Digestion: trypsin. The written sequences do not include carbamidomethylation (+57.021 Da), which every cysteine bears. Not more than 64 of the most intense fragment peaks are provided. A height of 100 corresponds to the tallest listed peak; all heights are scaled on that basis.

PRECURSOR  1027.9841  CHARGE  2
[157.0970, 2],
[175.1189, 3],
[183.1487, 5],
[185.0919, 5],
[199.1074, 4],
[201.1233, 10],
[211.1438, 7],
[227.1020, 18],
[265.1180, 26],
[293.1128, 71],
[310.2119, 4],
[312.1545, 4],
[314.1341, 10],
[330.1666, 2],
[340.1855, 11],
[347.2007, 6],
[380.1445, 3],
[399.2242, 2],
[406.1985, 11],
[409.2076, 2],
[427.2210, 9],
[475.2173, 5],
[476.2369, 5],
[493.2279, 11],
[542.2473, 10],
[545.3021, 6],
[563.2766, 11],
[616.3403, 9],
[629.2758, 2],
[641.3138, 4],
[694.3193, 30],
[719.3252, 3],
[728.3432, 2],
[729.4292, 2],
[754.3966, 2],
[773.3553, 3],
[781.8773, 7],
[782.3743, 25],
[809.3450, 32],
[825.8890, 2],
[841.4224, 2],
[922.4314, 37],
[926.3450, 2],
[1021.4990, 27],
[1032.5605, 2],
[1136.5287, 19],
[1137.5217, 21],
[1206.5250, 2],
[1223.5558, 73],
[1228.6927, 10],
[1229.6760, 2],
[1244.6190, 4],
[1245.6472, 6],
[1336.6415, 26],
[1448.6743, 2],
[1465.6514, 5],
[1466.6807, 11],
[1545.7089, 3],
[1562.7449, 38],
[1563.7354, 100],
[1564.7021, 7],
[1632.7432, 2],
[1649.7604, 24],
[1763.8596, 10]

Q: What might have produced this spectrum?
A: {"YEISPELSDVIDMSEATR": "very high"}

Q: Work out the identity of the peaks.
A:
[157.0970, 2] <int(SP-28)>,
[175.1189, 3] <y_1>,
[183.1487, 5] <n/a>,
[185.0919, 5] <int(SP)>,
[199.1074, 4] <int(PE-28)>,
[201.1233, 10] <int(IS)>,
[211.1438, 7] <n/a>,
[227.1020, 18] <int(PE)>,
[265.1180, 26] <a_2>,
[293.1128, 71] <b_2>,
[310.2119, 4] <n/a>,
[312.1545, 4] <int(EIS-18)>,
[314.1341, 10] <int(SPE)>,
[330.1666, 2] <int(EIS)>,
[340.1855, 11] <int(PEL)>,
[347.2007, 6] <y_3>,
[380.1445, 3] <n/a>,
[399.2242, 2] <n/a>,
[406.1985, 11] <b_3>,
[409.2076, 2] <n/a>,
[427.2210, 9] <int(EISP)>,
[475.2173, 5] <b_4-18>,
[476.2369, 5] <n/a>,
[493.2279, 11] <b_4>,
[542.2473, 10] <int(PELSD)>,
[545.3021, 6] <n/a>,
[563.2766, 11] <y_5>,
[616.3403, 9] <n/a>,
[629.2758, 2] <n/a>,
[641.3138, 4] <int(PELSDV)>,
[694.3193, 30] <y_6>,
[719.3252, 3] <b_6>,
[728.3432, 2] <n/a>,
[729.4292, 2] <n/a>,
[754.3966, 2] <n/a>,
[773.3553, 3] <y_14-17^2+>,
[781.8773, 7] <y_14^2+>,
[782.3743, 25] <n/a>,
[809.3450, 32] <y_7>,
[825.8890, 2] <n/a>,
[841.4224, 2] <n/a>,
[922.4314, 37] <y_8>,
[926.3450, 2] <n/a>,
[1021.4990, 27] <y_9>,
[1032.5605, 2] <n/a>,
[1136.5287, 19] <y_10>,
[1137.5217, 21] <n/a>,
[1206.5250, 2] <y_11-17>,
[1223.5558, 73] <y_11>,
[1228.6927, 10] <n/a>,
[1229.6760, 2] <n/a>,
[1244.6190, 4] <n/a>,
[1245.6472, 6] <n/a>,
[1336.6415, 26] <y_12>,
[1448.6743, 2] <y_13-17>,
[1465.6514, 5] <n/a>,
[1466.6807, 11] <n/a>,
[1545.7089, 3] <y_14-17>,
[1562.7449, 38] <y_14>,
[1563.7354, 100] <n/a>,
[1564.7021, 7] <n/a>,
[1632.7432, 2] <y_15-17>,
[1649.7604, 24] <y_15>,
[1763.8596, 10] <n/a>

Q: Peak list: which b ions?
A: b2, b3, b4 and b6.

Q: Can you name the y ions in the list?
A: y1, y3, y5, y6, y7, y8, y9, y10, y11, y12, y14 and y15.

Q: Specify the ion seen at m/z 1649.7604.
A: Ion y_15 is the peak at m/z 1649.7604: the last 15 residues (SPELSDVIDMSEATR), charge 1+.